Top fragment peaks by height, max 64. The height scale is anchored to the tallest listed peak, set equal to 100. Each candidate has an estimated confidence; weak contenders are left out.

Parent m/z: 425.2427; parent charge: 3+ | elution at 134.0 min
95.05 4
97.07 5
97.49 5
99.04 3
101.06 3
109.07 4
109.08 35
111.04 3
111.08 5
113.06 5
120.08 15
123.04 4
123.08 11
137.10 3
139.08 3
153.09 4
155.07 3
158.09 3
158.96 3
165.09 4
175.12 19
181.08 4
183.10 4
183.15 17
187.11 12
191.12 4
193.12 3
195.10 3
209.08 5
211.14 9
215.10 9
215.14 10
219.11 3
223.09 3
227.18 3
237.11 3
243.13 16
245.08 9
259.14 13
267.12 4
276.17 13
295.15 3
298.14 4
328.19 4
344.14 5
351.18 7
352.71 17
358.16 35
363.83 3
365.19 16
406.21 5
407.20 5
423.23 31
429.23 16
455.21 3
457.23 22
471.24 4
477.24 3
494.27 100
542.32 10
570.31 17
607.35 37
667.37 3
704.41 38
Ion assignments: 175.12 = y1 +R; 276.17 = y2 +T; 423.23 = y3 +F; 494.27 = y4 +A; 607.35 = y5 +L; 704.41 = y6 +P; 352.71 = y6^2; 243.13 = b2 +LE; 358.16 = b3 +D; 457.23 = b4 +V; 570.31 = b5 +L; 667.37 = b6 +P; 158.09 = y1-NH3; 259.14 = y2-NH3; 406.21 = y3-NH3; 477.24 = y4-NH3; 215.14 = a2; 429.23 = a4; 542.32 = a5; 183.15 = internal LP-CO; 187.11 = internal DV-CO; 211.14 = internal LP; 215.10 = internal DV; 245.08 = internal ED; 328.19 = internal DVL; 344.14 = internal EDV; 120.08 = immonium F
Candidate: LEDVLPLAFTR (confidence 0.99)
PTMs: none; Theoretical neutral mass: 1272.7078 Da; Precursor error: -1.2 ppm; Explained intensity: 72%; From protein: Heterochromatin protein 1-binding protein 3 (Hp1bp3, Q3TEA8); Organism: Mus musculus; Precursor neutral mass: 1272.706 Da; Residues the ladder does not order: L1-E2

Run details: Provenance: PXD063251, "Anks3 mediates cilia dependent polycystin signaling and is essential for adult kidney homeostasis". The sample was obtained from Mus musculus. Anti-Anks3 immunoprecipitation with Protein G magnetic beads; SDS-PAGE, 75 kDa band excised, in-gel reduction, alkylation and trypsin digestion; nanoACQUITY C18 nanoLC, Orbitrap HCD MS/MS, label-free quantitation, triplicate injections. The digest was prepared with trypsin. Analysis was carried out on Q Exactive Plus.